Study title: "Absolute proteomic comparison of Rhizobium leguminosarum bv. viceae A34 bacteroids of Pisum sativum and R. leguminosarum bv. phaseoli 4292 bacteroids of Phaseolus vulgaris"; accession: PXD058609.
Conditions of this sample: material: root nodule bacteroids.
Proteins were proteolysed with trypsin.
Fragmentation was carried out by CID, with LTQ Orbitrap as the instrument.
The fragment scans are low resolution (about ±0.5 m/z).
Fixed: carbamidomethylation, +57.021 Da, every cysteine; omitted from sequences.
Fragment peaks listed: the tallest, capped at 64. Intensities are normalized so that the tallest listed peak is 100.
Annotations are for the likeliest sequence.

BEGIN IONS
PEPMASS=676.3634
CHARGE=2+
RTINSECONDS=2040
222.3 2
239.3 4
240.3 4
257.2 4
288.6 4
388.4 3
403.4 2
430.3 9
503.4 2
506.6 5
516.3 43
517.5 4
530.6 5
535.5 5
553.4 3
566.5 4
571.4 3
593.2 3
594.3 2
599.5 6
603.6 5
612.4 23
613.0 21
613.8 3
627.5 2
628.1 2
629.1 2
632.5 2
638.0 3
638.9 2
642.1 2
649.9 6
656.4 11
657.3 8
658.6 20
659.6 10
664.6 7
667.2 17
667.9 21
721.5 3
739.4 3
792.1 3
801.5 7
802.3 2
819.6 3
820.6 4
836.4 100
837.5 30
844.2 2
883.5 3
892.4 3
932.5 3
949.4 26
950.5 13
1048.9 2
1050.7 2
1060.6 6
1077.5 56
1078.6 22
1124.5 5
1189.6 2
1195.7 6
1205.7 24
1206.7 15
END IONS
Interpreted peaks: [(403.4, "y3 +QKK"), (516.3, "y4 +I"), (1195.7, "y10"), (430.3, "b4"), (593.2, "b5 +Y"), (721.5, "b6 +Q"), (836.4, "b7 +D"), (949.4, "b8 +I"), (1077.5, "b9 +Q"), (1205.7, "b10 +K"), (257.2, "y2-H2O"), (932.5, "b8-NH3"), (1060.6, "b9-NH3"), (667.2, "precursor-H2O++"), (517.5, "y4 isotope"), (837.5, "b7 isotope"), (950.5, "b8 isotope"), (1078.6, "b9 isotope"), (1206.7, "b10 isotope")]
Possible sequences:
  RAAMYQDIQKK (0.99)
Modified residues: none | Molecular formula: C58H98N18O17S | Calculated monoisotopic mass: 1350.7078 Da | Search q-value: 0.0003 | Observed mass: 1350.712 Da | Order not fixed by the main ion series: A2-M4